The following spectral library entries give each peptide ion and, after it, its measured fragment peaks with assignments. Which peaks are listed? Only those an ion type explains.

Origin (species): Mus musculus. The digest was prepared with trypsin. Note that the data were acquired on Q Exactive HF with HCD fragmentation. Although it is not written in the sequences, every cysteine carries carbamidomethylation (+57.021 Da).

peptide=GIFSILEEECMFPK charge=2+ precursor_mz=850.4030
1529.688[5.67] [y12]  1382.631[12.74] [y11]  1295.591[11.84] [y10]  1182.513[53.17] [y9]  1069.428[44.26] [y8]  940.385[17.49] [y7]
811.343[10.69] [y6]  682.303[11.32] [y5]  500.286[13.07] [b5-H2O]  439.143[7.55] [int. CMF]  421.121[4.36] [int. ECM]  419.122[6.54] [int. EEC]
405.210[24.78] [b4]  401.112[6.86] [int. EEC-H2O]  391.232[36.18] [y3]  387.201[53.71] [b4-H2O]  318.180[17.75] [b3]  292.077[7.07] [int. CM]
244.164[67.19] [y2]  243.133[4.72] [int. LE]  235.106[20.56] [int. FS]  226.154[9.48] [y2-H2O]  217.096[9.38] [int. FS-H2O]  207.111[7.41] [int. FS-CO]
201.122[8.29] [int. SI]  173.128[7.48] [int. SI-CO]  171.112[32.84] [b2]  147.112[15.45] [y1]  143.117[45.12] [a2]  130.086[4.53] [y1-NH3]
129.102[10.72] [y1-H2O]  120.080[100.00] [Imm-F]
How sure: 99%